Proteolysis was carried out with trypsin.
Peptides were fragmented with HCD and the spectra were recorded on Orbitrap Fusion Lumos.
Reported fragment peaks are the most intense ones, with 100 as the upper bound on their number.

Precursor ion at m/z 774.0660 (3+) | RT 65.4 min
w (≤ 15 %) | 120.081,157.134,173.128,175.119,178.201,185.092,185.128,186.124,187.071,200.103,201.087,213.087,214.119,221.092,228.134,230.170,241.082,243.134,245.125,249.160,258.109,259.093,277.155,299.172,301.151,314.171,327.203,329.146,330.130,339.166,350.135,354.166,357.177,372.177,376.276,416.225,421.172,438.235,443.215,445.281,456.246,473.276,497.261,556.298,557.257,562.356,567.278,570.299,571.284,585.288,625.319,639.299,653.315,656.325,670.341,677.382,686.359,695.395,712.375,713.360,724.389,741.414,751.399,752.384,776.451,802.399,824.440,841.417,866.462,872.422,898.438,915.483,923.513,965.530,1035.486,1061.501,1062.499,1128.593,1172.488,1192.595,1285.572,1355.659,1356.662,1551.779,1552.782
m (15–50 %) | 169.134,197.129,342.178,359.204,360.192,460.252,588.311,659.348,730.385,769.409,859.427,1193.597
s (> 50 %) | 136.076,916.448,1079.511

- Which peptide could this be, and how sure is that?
  1. LAEELNVPVYLYGEAAQTPSR (0.99)

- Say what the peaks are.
  136.08	imm. Y
157.13	a2
169.13	internal VP-CO
175.12	y1
185.09	internal PS
185.13	b2
186.12	internal NV-CO
187.07	internal GE
197.13	internal VP
200.10	internal AQ
201.09	internal AE
214.12	internal NV
221.09	internal YG
228.13	internal LN
241.08	internal EE-H2O
243.13	internal EL
245.13	y2-NH3
249.16	internal YL-CO
258.11	internal GEA
259.09	internal EE
277.16	internal YL
301.15	internal AQT
314.17	b3
327.20	internal LNV
329.15	internal GEAA
330.13	internal AEE
339.17	internal ELN-H2O
342.18	y3-NH3
350.14	internal YGE
354.17	internal EEL-H2O
357.18	internal ELN
359.20	y3
360.19	internal PVY
372.18	internal EEL
421.17	internal YGEA
443.22	b4
456.25	internal ELNV
460.25	y4
473.28	internal PVYL
556.30	b5
570.30	y5-H2O
571.28	y5-NH3
588.31	y5
653.32	b6-NH3
659.35	y6
670.34	b6
712.38	y7-H2O
713.36	y7-NH3
730.39	y7
741.41	a7
751.40	b7-H2O
752.38	b7-NH3
769.41	b7
841.42	y8-H2O
859.43	y8
866.46	b8
898.44	y9-H2O
916.45	y9
965.53	b9
1061.50	y10-H2O
1062.50	y10-H2O M+1
1079.51	y10
1128.59	b10
1192.60	y11
1193.60	y11 M+1
1355.66	y12
1356.66	y12 M+1
1551.78	y14
1552.78	y14 M+1

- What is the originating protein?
  Formimidoyltransferase-cyclodeaminase (Ftcd, Q91XD4), residues 115 to 135.

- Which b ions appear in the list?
  b2, b3, b4, b5, b6, b7, b8, b9 and b10.

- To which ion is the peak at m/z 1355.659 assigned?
  mz=1355.659; ion=y12; description=the last 12 residues (YLYGEAAQTPSR), charge 1+

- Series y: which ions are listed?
  y1, y3, y4, y5, y6, y7, y8, y9, y10, y11, y12 and y14.